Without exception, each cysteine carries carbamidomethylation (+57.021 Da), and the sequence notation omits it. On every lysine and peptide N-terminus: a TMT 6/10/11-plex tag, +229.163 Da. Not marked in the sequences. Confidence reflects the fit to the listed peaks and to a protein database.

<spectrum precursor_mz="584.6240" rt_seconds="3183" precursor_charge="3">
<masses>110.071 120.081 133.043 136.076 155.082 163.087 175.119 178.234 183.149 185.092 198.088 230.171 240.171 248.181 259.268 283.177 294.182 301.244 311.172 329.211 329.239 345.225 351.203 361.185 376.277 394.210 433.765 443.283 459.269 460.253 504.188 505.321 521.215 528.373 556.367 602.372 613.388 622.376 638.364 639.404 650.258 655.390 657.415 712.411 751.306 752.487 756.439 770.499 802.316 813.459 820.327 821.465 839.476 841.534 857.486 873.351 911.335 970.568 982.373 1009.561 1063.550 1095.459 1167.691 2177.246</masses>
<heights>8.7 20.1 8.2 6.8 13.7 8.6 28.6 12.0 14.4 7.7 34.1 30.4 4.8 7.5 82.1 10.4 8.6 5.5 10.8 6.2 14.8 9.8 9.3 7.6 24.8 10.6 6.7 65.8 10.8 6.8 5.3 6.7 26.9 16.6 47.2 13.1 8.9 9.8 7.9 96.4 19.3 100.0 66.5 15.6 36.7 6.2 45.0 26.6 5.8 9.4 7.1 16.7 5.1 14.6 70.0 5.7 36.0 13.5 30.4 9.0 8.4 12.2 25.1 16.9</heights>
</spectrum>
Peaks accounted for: {"133.043": "immonium C(cam)", "175.119": "y1", "230.171": "intact tag", "301.244": "a1", "329.239": "b1", "361.185": "y3", "443.283": "b2", "504.188": "y4-NH3", "521.215": "y4", "528.373": "a3", "556.367": "b3", "639.404": "b4-H2O", "650.258": "y5", "657.415": "b4", "751.306": "y6", "752.487": "b5-H2O", "770.499": "b5", "841.534": "b6", "911.335": "y7", "982.373": "y8", "1095.459": "y9"}
Proposed sequence: VNITLACTECGER - confident, 99%
PTMs: only the fixed ones | Calculated mass: 1750.8545 Da | Share of listed intensity explained: 45% | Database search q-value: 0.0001 | Protein's organism: Bacillus subtilis | Neutral mass: 1750.850 Da | Residues whose order the peaks leave open: G11-E12

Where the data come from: The sample derives from Bacillus subtilis PY79. Conditions of this sample: strain: PY79; material: mature spores; extract: high pH reversed-phase peptide fraction; fraction: 3. The proteins underwent trypsin digestion. Note that the instrument was Orbitrap Fusion.